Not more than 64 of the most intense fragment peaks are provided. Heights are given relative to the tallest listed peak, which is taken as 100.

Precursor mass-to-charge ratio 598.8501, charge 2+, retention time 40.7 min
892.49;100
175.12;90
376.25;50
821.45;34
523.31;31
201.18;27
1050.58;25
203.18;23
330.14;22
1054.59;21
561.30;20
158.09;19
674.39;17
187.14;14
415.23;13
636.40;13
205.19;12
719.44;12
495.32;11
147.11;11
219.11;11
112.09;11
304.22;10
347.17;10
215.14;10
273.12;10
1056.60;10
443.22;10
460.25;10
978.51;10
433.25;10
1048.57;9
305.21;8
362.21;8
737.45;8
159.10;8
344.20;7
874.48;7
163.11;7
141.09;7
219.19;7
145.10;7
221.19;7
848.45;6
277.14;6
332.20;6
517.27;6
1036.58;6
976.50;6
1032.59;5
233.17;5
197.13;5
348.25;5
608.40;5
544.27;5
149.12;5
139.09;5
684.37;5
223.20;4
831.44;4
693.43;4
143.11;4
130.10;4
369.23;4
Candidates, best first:
#1 [iTRAQ8plex]-AFITIGDR 0.99
Intensity explained: 50% | Cleavages seen: 6 of 7 | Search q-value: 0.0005 | Precursor neutral mass: 1195.686 Da | Residues the ladder does not order: G6-D7
Peak labels:
mz,ion
112.09,imm(R-NH3)
158.09,y1-NH3
175.12,y1
187.14,internal IT-CO
197.13,internal IT-H2O
215.14,internal IT
273.12,y2-NH3
330.14,y3-NH3
344.20,internal FIT-H2O
347.17,y3
348.25,a1
362.21,internal FIT
376.25,b1
443.22,y4-NH3
460.25,y4
495.32,a2
523.31,b2
544.27,y5-NH3
561.30,y5
608.40,a3
636.40,b3
674.39,y6
719.44,b4-H2O
737.45,b4
821.45,y7

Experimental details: The origin of the sample is Capra hircus. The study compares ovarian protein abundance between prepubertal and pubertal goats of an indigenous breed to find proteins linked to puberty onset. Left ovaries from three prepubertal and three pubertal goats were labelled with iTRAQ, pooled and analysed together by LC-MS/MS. The digest was prepared with trypsin. Acquired on Q Exactive HF.